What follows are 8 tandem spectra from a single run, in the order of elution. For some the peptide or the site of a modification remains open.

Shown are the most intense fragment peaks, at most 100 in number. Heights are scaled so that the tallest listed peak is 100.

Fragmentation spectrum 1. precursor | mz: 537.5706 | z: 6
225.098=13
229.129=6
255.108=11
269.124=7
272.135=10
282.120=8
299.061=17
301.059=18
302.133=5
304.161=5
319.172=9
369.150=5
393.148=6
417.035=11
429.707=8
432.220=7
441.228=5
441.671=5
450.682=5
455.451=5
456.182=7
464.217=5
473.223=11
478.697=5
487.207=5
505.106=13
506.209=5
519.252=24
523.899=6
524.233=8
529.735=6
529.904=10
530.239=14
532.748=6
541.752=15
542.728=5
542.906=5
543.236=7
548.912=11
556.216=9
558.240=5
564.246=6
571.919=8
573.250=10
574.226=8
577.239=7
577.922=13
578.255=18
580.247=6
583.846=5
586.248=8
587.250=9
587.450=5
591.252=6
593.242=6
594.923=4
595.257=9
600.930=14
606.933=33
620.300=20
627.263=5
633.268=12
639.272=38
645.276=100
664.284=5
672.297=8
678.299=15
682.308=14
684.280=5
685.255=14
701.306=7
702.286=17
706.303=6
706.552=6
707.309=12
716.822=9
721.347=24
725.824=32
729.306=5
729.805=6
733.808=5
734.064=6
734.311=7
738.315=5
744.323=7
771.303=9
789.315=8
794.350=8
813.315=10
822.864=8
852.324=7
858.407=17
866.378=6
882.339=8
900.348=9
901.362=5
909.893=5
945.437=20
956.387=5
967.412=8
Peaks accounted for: {"304.161": "y2 +ER", "432.220": "y3 +Q", "519.252": "y4 +S", "620.300": "y5 +T", "721.347": "y6 +T", "858.407": "y7 +H", "429.707": "y7^2", "945.437": "y8 +S", "473.223": "y8^2", "541.752": "y9^2 +H", "682.308": "y12^2 +GSH", "725.824": "y13^2 +S", "794.350": "y14^2 +H", "529.904": "y14^3", "822.864": "y15^2 +G", "548.912": "y15^3", "866.378": "y16^2 +S", "577.922": "y16^3", "909.893": "y17^2 +S", "606.933": "y17^3", "967.412": "y18^2 +D", "645.276": "y18^3", "678.299": "y19^3 +V", "707.309": "y20^3 +S", "272.135": "b3 +GGR[+0.9840]", "487.207": "b9^2", "464.217": "y8-18^2", "532.748": "y9-18^2", "716.822": "y13-18^2", "255.108": "b3-17", "664.284": "b7-17", "956.387": "b9-17", "478.697": "b9-17^2", "542.728": "b10-17^2", "225.098": "int. SH", "282.120": "int. GSH", "302.133": "int. SVD", "369.150": "int. SSGH", "530.239": "y14^3+i", "578.255": "y16^3+i"}
Peptide: GGR[+0.9840]QGSHYEQSVDSSGHSGSHHSHTTSQER (very likely, 85%) or GGRQGSHYEQSVDSSGHSGSHHSHTTSQER via the M+1 peak (long shot, 5%)
The extra dalton could be deamidation or an isotope peak.
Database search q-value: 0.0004
Protein: Filaggrin (FLG, P20930)

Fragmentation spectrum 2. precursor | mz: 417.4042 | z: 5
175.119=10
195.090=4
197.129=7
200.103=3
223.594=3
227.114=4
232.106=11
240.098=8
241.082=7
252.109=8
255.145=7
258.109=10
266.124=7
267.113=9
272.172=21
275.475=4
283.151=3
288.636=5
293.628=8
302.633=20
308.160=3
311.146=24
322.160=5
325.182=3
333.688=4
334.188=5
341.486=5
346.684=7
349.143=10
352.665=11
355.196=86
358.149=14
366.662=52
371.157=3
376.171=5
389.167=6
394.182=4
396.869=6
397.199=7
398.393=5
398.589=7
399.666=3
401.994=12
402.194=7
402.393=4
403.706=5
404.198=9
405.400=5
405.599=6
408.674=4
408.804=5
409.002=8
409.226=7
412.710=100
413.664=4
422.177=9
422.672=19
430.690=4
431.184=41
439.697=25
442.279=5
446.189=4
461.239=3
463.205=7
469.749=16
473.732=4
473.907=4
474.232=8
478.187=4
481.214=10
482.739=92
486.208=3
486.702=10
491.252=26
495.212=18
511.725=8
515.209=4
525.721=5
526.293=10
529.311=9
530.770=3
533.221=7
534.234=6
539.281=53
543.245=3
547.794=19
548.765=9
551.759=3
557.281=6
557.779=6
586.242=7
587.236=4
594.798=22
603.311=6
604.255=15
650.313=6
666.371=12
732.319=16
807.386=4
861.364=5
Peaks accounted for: {"175.119": "y1 +R", "272.172": "y2 +P", "409.226": "y3 +H", "355.196": "y6^2 +GSR", "412.710": "y7^2 +D", "275.475": "y7^3", "491.252": "y8^2 +R[+0.9840]", "547.794": "y9^2 +L", "252.109": "b2 +NH", "389.167": "b3 +H", "195.090": "b3^2", "446.189": "b4 +G", "533.221": "b5 +S", "267.113": "b5^2", "604.255": "b6 +A", "302.633": "b6^2", "732.319": "b7 +Q", "366.662": "b7^2", "861.364": "b8 +E", "431.184": "b8^2", "495.212": "b9^2 +Q", "551.759": "b10^2 +L", "255.145": "y2-17", "346.684": "y6-17^2", "807.386": "y7-17", "403.706": "y7-18^2", "404.198": "y7-17^2", "482.739": "y8-17^2", "539.281": "y9-17^2", "603.311": "y10-17^2", "371.157": "b3-18", "515.209": "b5-18", "258.109": "b5-18^2", "586.242": "b6-18", "587.236": "b6-17", "293.628": "b6-18^2", "358.149": "b7-17^2", "422.177": "b8-18^2", "422.672": "b8-17^2", "486.208": "b9-18^2", "486.702": "b9-17^2", "543.245": "b10-17^2", "200.103": "int. AQ"}
Peptide: NHHGSAQEQLR[+0.9840]DGSRHPR (very likely, 90%)
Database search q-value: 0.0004
Protein: Filaggrin (FLG, P20930)

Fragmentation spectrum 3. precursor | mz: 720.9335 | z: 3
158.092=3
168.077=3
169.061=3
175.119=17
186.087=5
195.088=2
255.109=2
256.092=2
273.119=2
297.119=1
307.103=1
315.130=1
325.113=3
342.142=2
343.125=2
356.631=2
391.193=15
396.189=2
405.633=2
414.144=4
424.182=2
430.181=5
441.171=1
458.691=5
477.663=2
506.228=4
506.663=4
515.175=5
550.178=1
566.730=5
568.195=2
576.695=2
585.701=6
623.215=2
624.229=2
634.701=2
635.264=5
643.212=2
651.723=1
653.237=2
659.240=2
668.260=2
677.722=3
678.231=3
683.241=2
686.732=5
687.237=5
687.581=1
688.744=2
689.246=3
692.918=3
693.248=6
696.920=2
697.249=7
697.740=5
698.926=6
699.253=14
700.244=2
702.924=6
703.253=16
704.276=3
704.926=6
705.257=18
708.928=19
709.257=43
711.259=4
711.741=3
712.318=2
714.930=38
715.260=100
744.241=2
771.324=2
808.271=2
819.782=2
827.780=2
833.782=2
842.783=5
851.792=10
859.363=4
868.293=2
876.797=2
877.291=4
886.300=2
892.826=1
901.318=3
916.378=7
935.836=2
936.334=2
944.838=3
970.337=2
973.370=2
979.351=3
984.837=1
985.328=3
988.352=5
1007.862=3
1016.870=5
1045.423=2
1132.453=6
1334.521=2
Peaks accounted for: {"175.119": "y1 +R", "391.193": "y3 +SE", "506.228": "y4 +D", "635.264": "y5 +E", "859.363": "y7 +HS", "430.181": "y7^2", "916.378": "y8 +G", "458.691": "y8^2", "1045.423": "y9 +E", "1132.453": "y10 +S", "566.730": "y10^2", "1334.521": "y12 +SD", "744.241": "y13^2 +D[+37.9469]", "808.271": "y14^2 +Q", "851.792": "y15^2 +S", "901.318": "y16^2 +V", "944.838": "y17^2 +S", "988.352": "y18^2 +S", "1016.870": "y19^2 +G", "186.087": "b2 +QG", "273.119": "b3 +S", "704.276": "y6-18", "659.240": "y12-17^2", "842.783": "y15-18^2", "892.826": "y16-17^2", "935.836": "y17-18^2", "936.334": "y17-17^2", "979.351": "y18-18^2", "1007.862": "y19-18^2", "168.077": "b2-18", "169.061": "b2-17", "255.109": "b3-18", "256.092": "b3-17", "342.142": "b4-18", "343.125": "b4-17", "711.259": "b14-18^2", "711.741": "b14-17^2", "819.782": "b16-17^2", "876.797": "b17-18^2", "877.291": "b17-17^2", "984.837": "b19-18^2", "985.328": "b19-17^2", "158.092": "a2", "714.930": "precursor-18^3", "715.260": "precursor-17^3", "195.088": "int. GH"}
Peptide: QGSSVSQDSDSEGHSEDSER and a calcium ion in place of two protons (+37.947 Da), position not fixed by the fragments (very likely, 90%)
Protein: Filaggrin (FLG, P20930)

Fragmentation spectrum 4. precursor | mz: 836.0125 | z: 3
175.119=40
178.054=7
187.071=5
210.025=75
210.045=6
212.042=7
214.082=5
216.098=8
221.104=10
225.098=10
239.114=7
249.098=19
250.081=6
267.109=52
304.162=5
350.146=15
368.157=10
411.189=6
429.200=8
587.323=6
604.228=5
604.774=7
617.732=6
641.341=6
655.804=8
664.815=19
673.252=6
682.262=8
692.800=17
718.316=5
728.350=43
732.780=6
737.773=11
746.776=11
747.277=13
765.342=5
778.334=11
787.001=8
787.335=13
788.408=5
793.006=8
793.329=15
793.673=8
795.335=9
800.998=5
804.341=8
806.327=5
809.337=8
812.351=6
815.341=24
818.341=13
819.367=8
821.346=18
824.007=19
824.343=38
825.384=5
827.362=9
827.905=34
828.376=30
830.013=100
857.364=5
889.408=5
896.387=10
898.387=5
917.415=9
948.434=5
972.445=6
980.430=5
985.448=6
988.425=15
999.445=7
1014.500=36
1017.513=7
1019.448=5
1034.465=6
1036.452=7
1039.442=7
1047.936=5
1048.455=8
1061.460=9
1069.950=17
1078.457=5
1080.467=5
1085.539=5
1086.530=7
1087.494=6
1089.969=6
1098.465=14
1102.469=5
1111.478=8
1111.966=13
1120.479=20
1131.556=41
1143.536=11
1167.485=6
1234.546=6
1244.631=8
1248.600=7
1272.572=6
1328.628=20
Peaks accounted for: no ion series assigned
Peptide: unassigned

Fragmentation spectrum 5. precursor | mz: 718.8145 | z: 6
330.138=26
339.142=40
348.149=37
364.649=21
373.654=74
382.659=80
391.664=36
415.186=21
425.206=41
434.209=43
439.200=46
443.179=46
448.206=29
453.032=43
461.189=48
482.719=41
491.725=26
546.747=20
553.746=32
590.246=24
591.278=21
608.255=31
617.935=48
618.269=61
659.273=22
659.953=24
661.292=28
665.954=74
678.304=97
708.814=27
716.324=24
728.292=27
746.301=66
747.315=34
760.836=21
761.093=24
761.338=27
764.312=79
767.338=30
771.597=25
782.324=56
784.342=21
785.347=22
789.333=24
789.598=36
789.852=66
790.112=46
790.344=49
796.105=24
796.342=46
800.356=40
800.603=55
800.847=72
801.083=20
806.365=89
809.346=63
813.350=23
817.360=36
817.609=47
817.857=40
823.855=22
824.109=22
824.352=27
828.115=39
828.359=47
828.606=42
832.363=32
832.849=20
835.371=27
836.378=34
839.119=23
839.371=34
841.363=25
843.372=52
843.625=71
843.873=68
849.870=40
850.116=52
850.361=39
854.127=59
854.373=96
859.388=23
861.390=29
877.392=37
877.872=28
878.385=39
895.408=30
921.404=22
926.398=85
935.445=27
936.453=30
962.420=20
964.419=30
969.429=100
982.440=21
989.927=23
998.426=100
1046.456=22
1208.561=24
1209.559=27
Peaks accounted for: {"591.278": "y5", "678.304": "y6 +S", "806.365": "y7 +Q", "969.429": "y8 +Y", "553.746": "y9^2 +H", "809.346": "y14^2", "877.872": "y15^2 +H", "926.398": "y16^2 +P", "617.935": "y16^3", "998.426": "y18^2 +GS", "665.954": "y18^3", "921.404": "y25^3", "461.189": "b4", "608.255": "b5 +F", "348.149": "b6^2 +S", "782.324": "b7 +S", "391.664": "b7^2", "895.408": "b8 +L", "448.206": "b8^2", "982.440": "b9 +S", "491.725": "b9^2", "789.333": "y7-17", "443.179": "b4-18", "590.246": "b5-18", "339.142": "b6-18^2", "764.312": "b7-18", "382.659": "b7-18^2", "877.392": "b8-18", "439.200": "b8-18^2", "964.419": "b9-18", "482.719": "b9-18^2", "546.747": "b10-18^2", "962.420": "b18-17^2", "618.269": "y16^3+i"}
Peptide: EHGHFSSLSQDSAYHSGIQSR[+0.9840]GSPHSSSSYHYQSEGTER (long shot, 25%) or EHGHFSSLSQDSAYHSGIQSRGSPHSSSSYHYQSEGTER via the M+1 peak (long shot, 10%)
The extra dalton could be deamidation or an isotope peak.

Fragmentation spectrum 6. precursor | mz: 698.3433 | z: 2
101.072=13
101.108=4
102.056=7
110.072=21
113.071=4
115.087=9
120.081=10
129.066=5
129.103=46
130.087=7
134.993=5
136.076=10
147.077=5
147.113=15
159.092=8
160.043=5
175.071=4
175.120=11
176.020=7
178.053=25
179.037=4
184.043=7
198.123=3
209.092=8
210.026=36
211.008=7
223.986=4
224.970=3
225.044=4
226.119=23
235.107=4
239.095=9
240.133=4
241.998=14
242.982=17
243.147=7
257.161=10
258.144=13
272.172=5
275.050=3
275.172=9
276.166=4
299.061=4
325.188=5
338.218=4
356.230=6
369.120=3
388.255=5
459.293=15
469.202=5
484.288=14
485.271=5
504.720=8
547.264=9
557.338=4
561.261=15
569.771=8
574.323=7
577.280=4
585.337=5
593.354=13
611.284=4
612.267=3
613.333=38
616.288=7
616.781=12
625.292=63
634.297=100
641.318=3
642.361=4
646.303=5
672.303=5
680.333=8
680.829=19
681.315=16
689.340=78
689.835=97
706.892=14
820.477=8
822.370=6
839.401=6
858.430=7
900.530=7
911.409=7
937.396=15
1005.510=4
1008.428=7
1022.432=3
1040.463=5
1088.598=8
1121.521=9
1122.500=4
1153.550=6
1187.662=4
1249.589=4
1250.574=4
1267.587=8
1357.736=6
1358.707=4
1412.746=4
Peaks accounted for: {"147.113": "y1 +K", "275.172": "y2 +Q", "388.255": "y3 +L", "459.293": "y4 +A", "574.323": "y5 +D", "911.409": "y8 +GLE[+37.9469]", "1040.463": "y9 +E", "1153.550": "y10 +L", "577.280": "y10^2", "641.318": "y11^2 +K", "243.147": "b2 +NK", "356.230": "b3 +L", "485.271": "b4 +E", "822.370": "b7 +GLE[+37.9469]", "937.396": "b8 +D", "469.202": "b8^2", "1008.428": "b9 +A", "504.720": "b9^2", "1121.521": "b10 +L", "561.261": "b10^2", "1249.589": "b11 +Q", "625.292": "b11^2", "129.103": "y1-18", "130.087": "y1-17", "257.161": "y2-18", "258.144": "y2-17", "1022.432": "y9-18", "226.119": "b2-17", "338.218": "b3-18", "616.288": "b11-18^2", "616.781": "b11-17^2", "689.340": "precursor-18^2", "689.835": "precursor-17^2", "101.072": "imm(Q)", "101.108": "imm(K)", "102.056": "imm(E)"}
Peptide: NKLEGLEDALQK, carrying a calcium ion in place of two protons (+37.947 Da) at an undetermined site (very likely, 90%)

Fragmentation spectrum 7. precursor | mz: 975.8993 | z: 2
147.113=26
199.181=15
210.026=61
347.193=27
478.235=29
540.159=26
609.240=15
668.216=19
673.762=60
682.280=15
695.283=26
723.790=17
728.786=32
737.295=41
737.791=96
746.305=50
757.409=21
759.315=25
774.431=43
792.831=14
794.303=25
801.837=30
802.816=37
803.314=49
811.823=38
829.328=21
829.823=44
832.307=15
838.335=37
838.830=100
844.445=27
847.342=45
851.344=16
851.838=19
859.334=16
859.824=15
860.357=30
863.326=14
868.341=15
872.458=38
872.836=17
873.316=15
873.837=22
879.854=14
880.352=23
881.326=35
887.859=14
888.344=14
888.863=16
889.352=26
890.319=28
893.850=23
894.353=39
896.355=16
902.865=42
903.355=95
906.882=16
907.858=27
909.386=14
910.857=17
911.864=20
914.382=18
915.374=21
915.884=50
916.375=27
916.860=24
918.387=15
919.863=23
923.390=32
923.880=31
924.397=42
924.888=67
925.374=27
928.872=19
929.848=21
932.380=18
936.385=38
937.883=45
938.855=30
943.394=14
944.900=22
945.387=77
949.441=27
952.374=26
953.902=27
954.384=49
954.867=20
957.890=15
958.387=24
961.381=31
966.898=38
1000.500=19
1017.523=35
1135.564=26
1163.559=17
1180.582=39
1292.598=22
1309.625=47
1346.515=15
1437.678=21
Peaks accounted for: {"147.113": "y1 +K", "347.193": "y3 +AE", "478.235": "y4 +M", "757.409": "b6", "1000.500": "b8 +DQ", "1163.559": "b9 +Y", "737.295": "b11^2 +E[+52.9115]Q", "802.816": "b12^2 +M", "838.335": "b13^2 +A", "902.865": "b14^2 +E", "910.857": "y14-17^2", "728.786": "b11-17^2", "794.303": "b12-17^2", "829.328": "b13-18^2", "829.823": "b13-17^2", "893.850": "b14-18^2", "894.353": "b14-17^2", "199.181": "a2", "1135.564": "a9", "966.898": "precursor-18^2", "803.314": "b12^2+i"}
Peptide: ILNEMRDQYEQMAEK plus an iron(III) ion in place of three protons (+52.911 Da), site not determined (very likely, 90%)
Protein: Keratin, type I cytoskeletal 16 (KRT16, P08779)

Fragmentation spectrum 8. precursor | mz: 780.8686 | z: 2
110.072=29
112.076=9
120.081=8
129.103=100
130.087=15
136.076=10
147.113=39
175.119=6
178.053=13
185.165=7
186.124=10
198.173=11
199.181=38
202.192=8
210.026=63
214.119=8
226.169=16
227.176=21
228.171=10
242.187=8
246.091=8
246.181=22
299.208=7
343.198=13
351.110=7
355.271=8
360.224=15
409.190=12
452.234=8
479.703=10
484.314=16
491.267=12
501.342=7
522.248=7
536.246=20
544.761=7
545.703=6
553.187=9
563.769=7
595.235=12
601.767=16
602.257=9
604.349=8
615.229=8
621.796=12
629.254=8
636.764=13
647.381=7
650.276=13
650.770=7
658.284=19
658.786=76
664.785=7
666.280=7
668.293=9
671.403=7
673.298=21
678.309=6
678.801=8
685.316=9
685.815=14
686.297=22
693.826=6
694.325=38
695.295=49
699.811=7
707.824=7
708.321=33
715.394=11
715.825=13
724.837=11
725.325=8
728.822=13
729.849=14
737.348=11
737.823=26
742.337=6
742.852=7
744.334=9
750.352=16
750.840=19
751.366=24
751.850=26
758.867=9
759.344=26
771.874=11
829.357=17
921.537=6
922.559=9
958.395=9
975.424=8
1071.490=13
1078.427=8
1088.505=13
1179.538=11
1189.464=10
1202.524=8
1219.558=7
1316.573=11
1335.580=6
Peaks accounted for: {"147.113": "y1 +K", "246.181": "y2 +V", "360.224": "y3 +N", "491.267": "y4 +M", "604.349": "y5 +L", "227.176": "b2 +LL", "355.271": "b3 +K", "484.314": "b4 +E", "647.381": "b5 +Y", "658.284": "b10^2", "707.824": "b11^2 +V", "129.103": "y1-18", "130.087": "y1-17", "228.171": "y2-18", "343.198": "y3-17", "658.786": "y10-18^2", "199.181": "a2", "136.076": "imm(Y)"}
Peptide: LLKEYQELMNVK + an iron(III) ion in place of three protons (+52.911 Da) (site open) (very likely, 90%)

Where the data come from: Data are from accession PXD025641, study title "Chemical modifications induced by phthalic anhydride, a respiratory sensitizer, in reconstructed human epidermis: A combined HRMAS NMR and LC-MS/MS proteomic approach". Derived from Homo sapiens. Sample conditions: material: reconstructed human epidermis. Cleavage enzyme: trypsin. Instrument: Q Exactive HF.